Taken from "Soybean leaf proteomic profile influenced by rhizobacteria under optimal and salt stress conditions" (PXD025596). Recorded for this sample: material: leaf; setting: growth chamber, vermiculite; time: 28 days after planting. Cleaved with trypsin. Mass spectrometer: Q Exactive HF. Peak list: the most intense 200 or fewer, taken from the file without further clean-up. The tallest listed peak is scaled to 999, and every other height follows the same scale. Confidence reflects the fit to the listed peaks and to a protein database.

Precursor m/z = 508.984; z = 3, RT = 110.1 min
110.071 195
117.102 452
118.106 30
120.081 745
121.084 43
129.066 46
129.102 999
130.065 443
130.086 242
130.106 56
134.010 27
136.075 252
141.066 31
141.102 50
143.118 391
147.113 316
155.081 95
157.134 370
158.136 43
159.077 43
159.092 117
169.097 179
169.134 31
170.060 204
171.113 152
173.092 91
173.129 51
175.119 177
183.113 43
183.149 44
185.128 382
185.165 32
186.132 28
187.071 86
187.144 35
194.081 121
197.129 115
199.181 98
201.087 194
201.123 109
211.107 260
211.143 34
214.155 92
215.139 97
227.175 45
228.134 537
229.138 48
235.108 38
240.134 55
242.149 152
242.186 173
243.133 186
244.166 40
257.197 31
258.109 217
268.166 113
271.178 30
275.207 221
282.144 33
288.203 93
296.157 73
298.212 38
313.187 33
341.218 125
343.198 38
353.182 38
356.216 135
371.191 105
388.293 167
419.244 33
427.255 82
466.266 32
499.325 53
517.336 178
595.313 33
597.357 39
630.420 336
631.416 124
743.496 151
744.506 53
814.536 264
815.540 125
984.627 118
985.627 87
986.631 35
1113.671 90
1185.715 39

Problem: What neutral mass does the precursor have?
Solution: 1523.930 Da, from (m/z − 1.00728) × 3.

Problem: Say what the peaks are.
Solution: 147.113 -> y1 +K; 275.207 -> y2 +K; 388.293 -> y3 +L; 517.336 -> y4 +E; 630.420 -> y5 +L; 743.496 -> y6 +I; 814.536 -> y7 +A; 984.627 -> y9 +GL; 1113.671 -> y10 +E; 228.134 -> b2 +VQ; 341.218 -> b3 +L; 129.102 -> y1-18; 130.086 -> y1-17; 257.197 -> y2-18; 499.325 -> y4-18; 211.107 -> b2-17; 242.149 -> int. GLA; 258.109 -> int. AEG; 298.212 -> int. LAI; 313.187 -> int. QLA; 356.216 -> int. ILE; 371.191 -> int. LAEG; 427.255 -> int. AILE; 130.106 -> y1-18 13C; 229.138 -> b2 13C; 744.506 -> y6 13C; 815.540 -> y7 13C; 985.627 -> y9 13C; 986.631 -> y9 13C2

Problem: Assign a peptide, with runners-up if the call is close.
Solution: VQLAEGLAILELKK (very high)

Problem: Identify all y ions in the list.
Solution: y1, y2, y3, y4, y5, y6, y7, y9 and y10.

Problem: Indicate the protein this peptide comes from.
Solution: Uncharacterized protein (C6T1N2), residues 133 to 146 (not unique: other genes encoding it, 1).